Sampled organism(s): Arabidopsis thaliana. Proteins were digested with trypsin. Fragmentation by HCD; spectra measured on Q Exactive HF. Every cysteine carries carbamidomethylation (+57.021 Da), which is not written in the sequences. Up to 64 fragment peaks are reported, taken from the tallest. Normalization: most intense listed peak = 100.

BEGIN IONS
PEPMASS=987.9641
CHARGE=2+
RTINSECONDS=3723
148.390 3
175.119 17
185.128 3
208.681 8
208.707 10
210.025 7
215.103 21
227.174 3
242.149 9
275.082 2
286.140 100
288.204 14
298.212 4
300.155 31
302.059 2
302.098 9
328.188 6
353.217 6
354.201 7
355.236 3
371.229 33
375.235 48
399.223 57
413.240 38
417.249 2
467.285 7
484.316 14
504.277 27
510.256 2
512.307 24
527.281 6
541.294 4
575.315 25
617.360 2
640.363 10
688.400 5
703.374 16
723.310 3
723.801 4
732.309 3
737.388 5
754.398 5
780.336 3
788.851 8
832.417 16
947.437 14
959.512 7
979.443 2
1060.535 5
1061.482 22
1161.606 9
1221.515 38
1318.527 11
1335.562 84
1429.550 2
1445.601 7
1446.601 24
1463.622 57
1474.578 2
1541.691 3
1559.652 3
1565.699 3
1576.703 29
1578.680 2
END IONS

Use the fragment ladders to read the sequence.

The precursor, m/z 987.9641 with charge state 2+, has neutral mass 1973.914 Da.

y-ion series, C-terminus onward, starting at 19.018 (water plus a proton):
y1 175.119: +156.101 = R
y2 288.204: +113.085 = L/I
y3 375.235: +87.031 = S
y4 504.277: +129.042 = E
y5 575.315: +71.038 = A
y6 703.374: +128.059 = Q
y7 832.417: +129.043 = E
y8 947.437: +115.020 = D
y9 1061.482: +114.045 = N
y10 1221.515: +160.033 = C(+57.02)
y11 1335.562: +114.047 = N
y12 1463.622: +128.060 = Q
y13 1576.703: +113.081 = L/I
Step from the last y ion to MH+: 398.22 = a stretch of undetermined residues

Reading from the N-terminal end, the b series starts at a proton (1.007):
b2 215.103: +214.096 = a gap, perhaps D + V
b3 286.140: +71.037 = A
b4 399.223: +113.083 = L/I
b5 512.307: +113.084 = L/I
b6 640.363: +128.056 = Q

That gives [214.096 Da]ALLQNCNDEQAESLR; these steps do not settle the rest. Any L could be I.

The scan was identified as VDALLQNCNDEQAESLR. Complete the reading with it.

Gap 214.096 -> VD (214.095)
Whole peptide: calculated 1973.911 Da, measured 1973.914.

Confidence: almost certain, 99%
Ion assignments: 175.119 -> y1 | 185.128 -> int AL | 215.103 -> b2 | 227.174 -> int LL | 242.149 -> int LQ | 275.082 -> int NC | 286.140 -> b3 | 288.204 -> y2 | 298.212 -> int ALL | 300.155 -> int DAL | 355.236 -> int LLQ | 371.229 -> a4 | 375.235 -> y3 | 399.223 -> b4 | 413.240 -> int DALL | 484.316 -> a5 | 504.277 -> y4 | 512.307 -> b5 | 575.315 -> y5 | 640.363 -> b6 | 703.374 -> y6 | 723.310 -> y12-H2O^2 | 723.801 -> y12-NH3^2 | 732.309 -> y12^2 | 737.388 -> b7-NH3 | 780.336 -> y13-NH3^2 | 788.851 -> y13^2 | 832.417 -> y7 | 947.437 -> y8 | 979.443 -> prec-NH3^2 | 1061.482 -> y9 | 1221.515 -> y10 | 1318.527 -> y11-NH3 | 1335.562 -> y11 | 1445.601 -> y12-H2O | 1446.601 -> y12-NH3 | 1463.622 -> y12 | 1576.703 -> y13